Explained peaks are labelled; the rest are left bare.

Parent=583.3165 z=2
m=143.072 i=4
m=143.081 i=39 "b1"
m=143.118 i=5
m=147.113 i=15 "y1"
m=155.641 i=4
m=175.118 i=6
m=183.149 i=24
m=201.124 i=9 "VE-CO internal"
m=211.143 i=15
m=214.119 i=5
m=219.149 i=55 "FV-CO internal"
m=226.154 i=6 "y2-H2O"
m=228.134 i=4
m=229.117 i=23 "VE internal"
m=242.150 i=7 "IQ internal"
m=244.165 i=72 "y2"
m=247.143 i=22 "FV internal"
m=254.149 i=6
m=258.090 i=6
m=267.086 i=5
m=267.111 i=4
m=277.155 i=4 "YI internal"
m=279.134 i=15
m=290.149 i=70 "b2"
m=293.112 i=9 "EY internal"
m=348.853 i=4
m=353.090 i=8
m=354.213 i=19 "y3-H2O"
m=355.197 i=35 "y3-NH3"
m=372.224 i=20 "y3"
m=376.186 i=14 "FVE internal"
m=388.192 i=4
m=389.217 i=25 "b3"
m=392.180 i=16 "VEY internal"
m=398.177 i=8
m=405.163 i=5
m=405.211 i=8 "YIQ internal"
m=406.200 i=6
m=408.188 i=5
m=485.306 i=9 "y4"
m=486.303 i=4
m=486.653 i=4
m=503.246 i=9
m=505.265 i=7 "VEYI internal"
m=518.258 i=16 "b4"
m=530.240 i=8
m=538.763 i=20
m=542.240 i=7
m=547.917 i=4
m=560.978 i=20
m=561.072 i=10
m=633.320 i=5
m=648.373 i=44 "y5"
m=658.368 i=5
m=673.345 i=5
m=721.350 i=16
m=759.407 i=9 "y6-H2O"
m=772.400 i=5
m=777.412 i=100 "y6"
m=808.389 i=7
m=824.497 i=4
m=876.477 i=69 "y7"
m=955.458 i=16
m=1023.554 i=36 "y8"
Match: (+43.01)-VFVEYIQPK (prob. 99%)
Calculated mass: 1164.6179 Da
Intensity explained: 72%
Bonds covered: 8 of 8
From protein: Ubiquitin conjugation factor E4 A (UBE4A, Q14139)
Residues: 309-317
Protein's organism: Homo sapiens
Precursor neutral mass: 1164.618 Da
Stretches of unproven order: none

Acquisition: Material from Homo sapiens was analysed. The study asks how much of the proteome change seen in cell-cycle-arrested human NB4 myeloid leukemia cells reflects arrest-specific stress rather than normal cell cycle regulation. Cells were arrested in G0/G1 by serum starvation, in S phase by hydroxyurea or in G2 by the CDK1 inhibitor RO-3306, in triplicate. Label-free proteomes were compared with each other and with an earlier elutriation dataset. Experimental condition: strain: NB4; material: cells; medium: RPMI-1640; method: label-free nanoLC-MS/MS, Q Exactive, Top10 HCD. The proteins had been digested by trypsin. How were the ions fragmented? By HCD.